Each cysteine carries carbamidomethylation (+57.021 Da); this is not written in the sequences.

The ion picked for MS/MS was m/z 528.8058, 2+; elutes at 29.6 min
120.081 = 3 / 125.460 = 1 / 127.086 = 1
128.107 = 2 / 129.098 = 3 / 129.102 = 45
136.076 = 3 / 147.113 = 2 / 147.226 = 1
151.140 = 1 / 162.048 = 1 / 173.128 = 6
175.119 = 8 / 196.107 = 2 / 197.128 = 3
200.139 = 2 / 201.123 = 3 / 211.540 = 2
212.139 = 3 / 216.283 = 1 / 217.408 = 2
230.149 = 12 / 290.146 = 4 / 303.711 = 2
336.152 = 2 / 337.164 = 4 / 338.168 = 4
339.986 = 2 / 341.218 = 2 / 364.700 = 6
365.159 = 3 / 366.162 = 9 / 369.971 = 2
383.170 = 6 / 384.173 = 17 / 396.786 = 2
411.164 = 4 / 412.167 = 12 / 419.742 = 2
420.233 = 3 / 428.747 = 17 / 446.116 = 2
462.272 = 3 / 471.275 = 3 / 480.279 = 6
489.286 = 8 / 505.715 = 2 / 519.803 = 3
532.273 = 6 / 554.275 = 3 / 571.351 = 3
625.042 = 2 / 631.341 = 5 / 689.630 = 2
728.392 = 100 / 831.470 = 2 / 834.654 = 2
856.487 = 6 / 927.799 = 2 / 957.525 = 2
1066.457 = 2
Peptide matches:
  VTKPVIEDR (confidence 0.99)
Mods: none | Molecular formula: C46H81N13O15 | Mass error: -0.4 ppm | Matched intensity: 50% | Backbone bonds with an ion: 6 of 8 | Observed mass: 1055.597 Da | Residues whose order the peaks leave open: V1-T2, I6-E7
Peak identities: 175.119 y1 +R, 290.146 y2 +D, 532.273 y4 +IE, 631.341 y5 +V, 728.392 y6 +P, 364.700 y6++, 856.487 y7 +K, 428.747 y7++, 201.123 b2 +VT, 419.742 y7-H2O++, 420.233 y7-NH3++, 173.128 a2, 519.803 precursor-H2O++, 197.128 internal PV, 212.139 internal TK-H2O, 230.149 internal TK

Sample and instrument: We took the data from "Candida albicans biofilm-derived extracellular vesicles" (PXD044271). Taxon: Candida albicans. Proteomic identification of proteins carried by extracellular vesicles isolated from 48-h biofilms of Candida albicans, used to study the vesicles' roles in caspofungin tolerance, biofilm detachment and proteolytic activity. The deposited run covers vesicles from strain SC5314. Recorded for this sample: strain: SC5314; material: biofilm-derived extracellular vesicles; medium: RPMI 1640 with HEPES; time: 48 h biofilm growth. The proteins were cleaved with trypsin. Run on Q Exactive HF.